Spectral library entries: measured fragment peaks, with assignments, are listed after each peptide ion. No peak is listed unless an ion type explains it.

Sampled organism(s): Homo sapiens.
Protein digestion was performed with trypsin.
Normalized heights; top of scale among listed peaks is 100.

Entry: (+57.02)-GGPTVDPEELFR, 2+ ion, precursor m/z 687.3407
352.162	46	b_4-H2O
370.170	26	b_4
387.199	9	y_6-NH3++
564.310	12	y_4
584.268	9	b_6
601.806	100	y_10++
630.318	8	y_11++
675.346	7	y_5-H2O
678.326	9	parent-H2O++
790.410	100	y_6
905.443	70	y_7
1004.497	13	y_8
1105.551	20	y_9
Estimated confidence: high